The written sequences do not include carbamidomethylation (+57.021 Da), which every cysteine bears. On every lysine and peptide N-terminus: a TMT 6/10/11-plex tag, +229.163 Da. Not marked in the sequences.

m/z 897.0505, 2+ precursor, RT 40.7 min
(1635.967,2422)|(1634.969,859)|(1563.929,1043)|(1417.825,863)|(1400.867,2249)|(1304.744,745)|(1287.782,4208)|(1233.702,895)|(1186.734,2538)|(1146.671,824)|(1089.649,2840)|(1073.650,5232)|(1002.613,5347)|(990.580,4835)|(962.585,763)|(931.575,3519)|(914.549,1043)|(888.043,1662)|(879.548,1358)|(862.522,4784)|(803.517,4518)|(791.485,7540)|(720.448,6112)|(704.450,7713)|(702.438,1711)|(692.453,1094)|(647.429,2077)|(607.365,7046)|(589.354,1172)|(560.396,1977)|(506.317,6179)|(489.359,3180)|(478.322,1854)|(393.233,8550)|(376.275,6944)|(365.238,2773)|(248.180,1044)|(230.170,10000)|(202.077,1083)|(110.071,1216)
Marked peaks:
230.17: cleaved tag
365.24: a1
376.28: y1
393.23: b1
478.32: a2
489.36: y2
506.32: b2
560.40: y3
589.35: b3-H2O
607.37: b3
647.43: y4
692.45: a4
702.44: b4-H2O
704.45: y5
720.45: b4
791.49: b5
803.52: y6
862.52: b6
888.04: precursor-H2O²⁺
914.55: y7-NH3
931.58: y7
962.59: a7
990.58: b7
1002.61: y8
1073.65: y9
1089.65: b8
1146.67: b9
1186.73: y10
1233.70: b10
1287.78: y11
1304.74: b11
1400.87: y12
1417.83: b12
Plausible peptides:
- YITLAAQVGSALK, probability 99%
Modified residues: only the fixed ones | Theoretical neutral mass: 1792.0864 Da | Precursor mass error: +0.0 ppm | Bonds covered: 12 of 12 | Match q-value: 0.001 | Neutral mass: 1792.086 Da | Order not fixed by the main ion series: none

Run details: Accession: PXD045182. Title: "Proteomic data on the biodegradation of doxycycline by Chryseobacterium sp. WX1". The sample was sourced from Chryseobacterium sp. P567. The sample: strain: WX1; material: cells; time: 24 h; medium: doxycycline degradation medium. Protease: trypsin. The peptide ions were fragmented by HCD; the mass spectrometer was Orbitrap Exploris 480.